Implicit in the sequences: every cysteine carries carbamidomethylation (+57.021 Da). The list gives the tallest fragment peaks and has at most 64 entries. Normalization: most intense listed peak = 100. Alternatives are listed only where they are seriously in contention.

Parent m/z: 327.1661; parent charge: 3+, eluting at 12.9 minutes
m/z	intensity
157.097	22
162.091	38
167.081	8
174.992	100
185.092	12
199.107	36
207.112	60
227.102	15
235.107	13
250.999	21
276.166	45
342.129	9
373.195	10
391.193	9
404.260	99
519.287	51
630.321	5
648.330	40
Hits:
* FSPEN[+0.9840]TRK - 99%
Elemental formula: C42H66N12O15
Calculated mass: 978.4771 Da
Explained intensity: 64%
Backbone bonds with an ion: 4 of 7
Stretches of unproven order: F1-S2, T6-K8
Identified fragments:
  157.097 internal SP-CO
  167.081 internal SP-H2O
  185.092 internal SP
  199.107 internal PE-CO
  207.112 a2
  227.102 internal PE
  235.107 b2
  342.129 internal PEN[+0.9840]
  373.195 y6²⁺
  404.260 y3
  519.287 y4
  630.321 y5-H2O
  648.330 y5

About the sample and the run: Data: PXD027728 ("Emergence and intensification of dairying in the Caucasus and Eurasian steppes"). Taxonomy: Homo sapiens. Recorded for this sample: material: dental calculus. The digest was prepared with trypsin. Instrument of acquisition: Q Exactive.